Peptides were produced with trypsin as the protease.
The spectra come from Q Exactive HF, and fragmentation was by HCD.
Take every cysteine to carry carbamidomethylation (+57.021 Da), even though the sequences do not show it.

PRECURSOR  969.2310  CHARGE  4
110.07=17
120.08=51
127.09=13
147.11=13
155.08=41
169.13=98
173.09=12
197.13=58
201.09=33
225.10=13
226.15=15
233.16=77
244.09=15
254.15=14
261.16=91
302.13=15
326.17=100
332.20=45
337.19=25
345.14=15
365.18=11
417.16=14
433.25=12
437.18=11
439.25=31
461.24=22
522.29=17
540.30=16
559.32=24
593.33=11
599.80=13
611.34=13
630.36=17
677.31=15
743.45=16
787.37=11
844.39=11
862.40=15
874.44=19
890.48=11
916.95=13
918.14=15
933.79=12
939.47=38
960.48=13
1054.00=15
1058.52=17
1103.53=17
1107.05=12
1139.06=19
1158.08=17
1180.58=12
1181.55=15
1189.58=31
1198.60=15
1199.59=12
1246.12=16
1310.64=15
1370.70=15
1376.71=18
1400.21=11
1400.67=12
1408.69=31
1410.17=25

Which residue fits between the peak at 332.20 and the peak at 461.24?
Subtraction gives 129.04, which matches the residue mass of glutamate (E) (129.04).

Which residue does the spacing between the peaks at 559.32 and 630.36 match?
Subtraction gives 71.04, which matches the residue mass of alanine (A) (71.04).

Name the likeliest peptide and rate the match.
FLAETDQGPVPVEITAVEDDHVVVDGNHM(+15.99)LAGQNLK (confident, 99%)

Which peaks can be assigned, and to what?
110.07,imm. H
120.08,imm. F
127.09,internal-GP-CO
147.11,y1
155.08,internal-GP
169.13,internal-PV-CO
173.09,internal-TA
197.13,internal-PV
201.09,internal-AE
233.16,a2
244.09,internal-DQ
254.15,internal-GPV
261.16,b2
302.13,internal-AET
326.17,internal-PVE
332.20,b3
345.14,internal-TDQ
417.16,internal-AETD
433.25,a4
439.25,internal-PVEI
461.24,b4
522.29,internal-PVPVE
540.30,internal-PVEIT
559.32,y5
599.80,y11++
611.34,internal-PVEITA
630.36,y6
677.31,b6
743.45,y7
787.37,b7-H2O
844.39,b8-H2O
862.40,b8
874.44,y16++
890.48,y8
939.47,y26+++
1054.00,y19++
1058.52,b10
1103.53,y20++
1107.05,y21-CH4SO++
1139.06,y21++
1180.58,y22-H2O++
1181.55,y33+++
1189.58,y22++
1198.60,y11
1246.12,y23++
1310.64,y24++
1376.71,y26-CH4SO++
1408.69,y26++